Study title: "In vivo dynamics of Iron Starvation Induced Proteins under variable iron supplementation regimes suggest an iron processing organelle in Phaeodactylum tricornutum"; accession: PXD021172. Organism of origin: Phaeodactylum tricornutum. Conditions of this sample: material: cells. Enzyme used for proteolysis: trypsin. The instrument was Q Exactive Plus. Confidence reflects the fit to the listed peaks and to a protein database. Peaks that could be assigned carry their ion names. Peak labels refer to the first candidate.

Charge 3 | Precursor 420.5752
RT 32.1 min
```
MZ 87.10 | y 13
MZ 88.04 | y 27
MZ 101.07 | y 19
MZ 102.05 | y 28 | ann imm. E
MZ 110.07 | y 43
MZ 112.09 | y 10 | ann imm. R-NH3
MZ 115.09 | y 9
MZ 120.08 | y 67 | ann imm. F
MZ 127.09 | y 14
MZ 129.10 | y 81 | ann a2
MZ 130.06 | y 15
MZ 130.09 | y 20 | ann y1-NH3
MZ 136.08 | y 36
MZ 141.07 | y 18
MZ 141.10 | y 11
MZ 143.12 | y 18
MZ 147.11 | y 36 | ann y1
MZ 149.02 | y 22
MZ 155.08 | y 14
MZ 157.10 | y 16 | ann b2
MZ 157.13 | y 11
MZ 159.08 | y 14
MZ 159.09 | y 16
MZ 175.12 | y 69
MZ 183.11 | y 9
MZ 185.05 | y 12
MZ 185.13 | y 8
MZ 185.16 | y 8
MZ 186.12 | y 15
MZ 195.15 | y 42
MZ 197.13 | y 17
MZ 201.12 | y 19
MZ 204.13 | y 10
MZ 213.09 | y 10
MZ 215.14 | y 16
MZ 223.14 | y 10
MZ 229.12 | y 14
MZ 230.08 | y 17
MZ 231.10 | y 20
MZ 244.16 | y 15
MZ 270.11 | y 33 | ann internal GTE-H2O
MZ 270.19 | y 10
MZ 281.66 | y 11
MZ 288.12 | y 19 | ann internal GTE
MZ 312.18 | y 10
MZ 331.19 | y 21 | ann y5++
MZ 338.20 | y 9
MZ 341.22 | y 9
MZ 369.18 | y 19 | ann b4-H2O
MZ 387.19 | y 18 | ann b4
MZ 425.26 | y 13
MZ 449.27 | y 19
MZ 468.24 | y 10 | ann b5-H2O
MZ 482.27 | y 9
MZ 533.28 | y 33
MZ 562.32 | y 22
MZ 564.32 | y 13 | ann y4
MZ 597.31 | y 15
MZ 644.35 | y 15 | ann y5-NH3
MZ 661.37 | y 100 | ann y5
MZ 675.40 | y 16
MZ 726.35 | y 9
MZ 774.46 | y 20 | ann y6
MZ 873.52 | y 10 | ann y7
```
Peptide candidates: {"VGTEVIPNFRK": "high"}
Modified residues: none | Elemental formula: C57H94N16O16 | Matched intensity: 40% | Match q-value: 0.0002 | From protein: Regulator of chromosome condensation (PHATRDRAFT_50520, B7GED0) | Position in protein: 345-355 | Organism: Phaeodactylum tricornutum | Observed mass: 1258.704 Da | Order taken from the database: V1-G2, T3-E4, N8-R10